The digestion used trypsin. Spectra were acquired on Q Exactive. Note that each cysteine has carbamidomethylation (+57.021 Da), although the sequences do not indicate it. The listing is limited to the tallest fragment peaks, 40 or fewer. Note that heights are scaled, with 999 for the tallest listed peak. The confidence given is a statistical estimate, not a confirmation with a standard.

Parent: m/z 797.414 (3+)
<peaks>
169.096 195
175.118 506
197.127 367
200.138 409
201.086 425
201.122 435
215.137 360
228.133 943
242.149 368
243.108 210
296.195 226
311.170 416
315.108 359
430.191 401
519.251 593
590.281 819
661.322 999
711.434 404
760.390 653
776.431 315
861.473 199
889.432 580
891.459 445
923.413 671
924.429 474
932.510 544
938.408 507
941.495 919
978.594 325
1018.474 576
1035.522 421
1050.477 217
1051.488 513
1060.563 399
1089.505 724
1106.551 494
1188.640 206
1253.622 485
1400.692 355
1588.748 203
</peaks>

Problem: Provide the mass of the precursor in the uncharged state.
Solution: By the relation M = (m/z − 1.00728) × 3, M is 2389.220 Da.

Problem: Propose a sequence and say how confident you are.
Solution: LLHPLSEAAQQLAEEVAASAEGR, 99%

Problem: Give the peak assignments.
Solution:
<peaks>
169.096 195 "none"
175.118 506 "y(1)"
197.127 367 "none"
200.138 409 "none"
201.086 425 "none"
201.122 435 "none"
215.137 360 "none"
228.133 943 "none"
242.149 368 "internal-VAA"
243.108 210 "none"
296.195 226 "none"
311.170 416 "none"
315.108 359 "none"
430.191 401 "none"
519.251 593 "y(5)"
590.281 819 "y(6)"
661.322 999 "y(7)"
711.434 404 "none"
760.390 653 "y(8)"
776.431 315 "none"
861.473 199 "b(8)"
889.432 580 "y(9)"
891.459 445 "none"
923.413 671 "none"
924.429 474 "none"
932.510 544 "b(9)"
938.408 507 "none"
941.495 919 "none"
978.594 325 "none"
1018.474 576 "y(10)"
1035.522 421 "none"
1050.477 217 "none"
1051.488 513 "none"
1060.563 399 "b(10)"
1089.505 724 "y(11)"
1106.551 494 "none"
1188.640 206 "b(11)"
1253.622 485 "none"
1400.692 355 "none"
1588.748 203 "none"
</peaks>